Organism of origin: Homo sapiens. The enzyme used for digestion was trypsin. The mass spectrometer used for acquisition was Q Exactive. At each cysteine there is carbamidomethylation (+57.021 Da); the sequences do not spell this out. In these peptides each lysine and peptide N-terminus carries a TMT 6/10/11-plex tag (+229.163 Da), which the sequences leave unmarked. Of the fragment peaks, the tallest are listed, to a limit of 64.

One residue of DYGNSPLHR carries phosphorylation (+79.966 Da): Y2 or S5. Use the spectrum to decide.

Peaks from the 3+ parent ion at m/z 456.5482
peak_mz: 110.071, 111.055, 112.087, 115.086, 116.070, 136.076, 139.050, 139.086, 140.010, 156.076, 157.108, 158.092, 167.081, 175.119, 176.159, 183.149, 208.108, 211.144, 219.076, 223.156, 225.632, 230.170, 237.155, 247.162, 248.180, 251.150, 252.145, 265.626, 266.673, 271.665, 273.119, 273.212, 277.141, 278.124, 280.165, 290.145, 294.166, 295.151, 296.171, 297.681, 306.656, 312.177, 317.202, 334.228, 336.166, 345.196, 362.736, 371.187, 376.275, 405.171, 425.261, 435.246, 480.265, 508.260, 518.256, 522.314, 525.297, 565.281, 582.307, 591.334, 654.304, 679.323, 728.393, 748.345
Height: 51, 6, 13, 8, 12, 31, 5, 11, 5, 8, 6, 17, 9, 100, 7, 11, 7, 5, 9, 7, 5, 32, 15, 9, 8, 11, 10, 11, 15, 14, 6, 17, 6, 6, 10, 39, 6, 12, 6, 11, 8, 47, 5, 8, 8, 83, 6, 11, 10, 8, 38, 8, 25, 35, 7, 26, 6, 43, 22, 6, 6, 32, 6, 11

The modified site is S5, giving DYGNS(+79.97)PLHR. b2 at 508.260, b3 at 565.281 and b4 at 679.323 can be matched with the modification on S5, but not with it on Y2.

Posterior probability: 99%
Marked peaks: 110.071 (immonium H), 112.087 (immonium R-17), 136.076 (immonium Y), 157.108 (y1-18), 158.092 (y1-17), 175.119 (y1), 183.149 (internal PL-28), 211.144 (internal PL), 223.156 (internal LH-28), 230.170 (tag ion), 251.150 (internal LH), 294.166 (y2-18), 295.151 (y2-17), 296.171 (y5-98(2+)), 312.177 (y2), 317.202 (a1), 345.196 (b1), 425.261 (y3), 480.265 (a2), 508.260 (b2), 522.314 (y4), 565.281 (b3), 591.334 (y5-98), 679.323 (b4), 748.345 (b5-98)